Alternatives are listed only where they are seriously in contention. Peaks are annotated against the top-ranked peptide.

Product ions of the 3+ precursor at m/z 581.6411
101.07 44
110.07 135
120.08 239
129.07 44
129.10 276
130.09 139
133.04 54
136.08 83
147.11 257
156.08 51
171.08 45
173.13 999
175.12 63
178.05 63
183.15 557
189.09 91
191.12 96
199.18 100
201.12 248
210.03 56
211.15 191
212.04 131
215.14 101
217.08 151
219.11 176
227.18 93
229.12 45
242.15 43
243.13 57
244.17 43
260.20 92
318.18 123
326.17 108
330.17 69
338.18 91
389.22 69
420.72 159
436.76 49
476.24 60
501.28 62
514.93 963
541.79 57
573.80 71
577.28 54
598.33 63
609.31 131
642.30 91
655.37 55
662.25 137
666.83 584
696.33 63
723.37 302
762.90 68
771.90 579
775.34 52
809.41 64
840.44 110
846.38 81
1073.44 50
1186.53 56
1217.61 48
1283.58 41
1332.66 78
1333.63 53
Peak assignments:
147.11: y1 +K
260.20: y2 +L
436.76: y7²⁺
501.28: y8²⁺ +E
609.31: y10²⁺ +TD
1332.66: y11 +D
666.83: y11²⁺
723.37: y12²⁺ +I
771.90: y13²⁺ +P
514.93: y13³⁺
201.12: b2 +SI
129.10: y1-H2O
130.09: y1-NH3
762.90: y13-H2O²⁺
173.13: a2
326.17: PID internal
330.17: IDT internal
Top hit: SIPIDTDEERPVMLK
Conf.: 99%
Competing matches: none
Mods: none
Calculated monoisotopic mass: 1741.8920 Da
Share of listed intensity explained: 53%
Source protein: Inositol 1,4,5-trisphosphate-gated calcium channel ITPR2 (ITPR2, Q14571)
Location: 402-416
Organism: Homo sapiens
Measured neutral mass: 1741.901 Da

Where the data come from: Taxon: Homo sapiens. The sample: strain: HUVEC; material: endothelial cell lysate immunoprecipitate; treatment: untreated; time: 0 min; extract: control IP (mouse IgG); method: nanoLC-MS/MS Q Exactive, label-free DDA. The peptide ions were fragmented by HCD.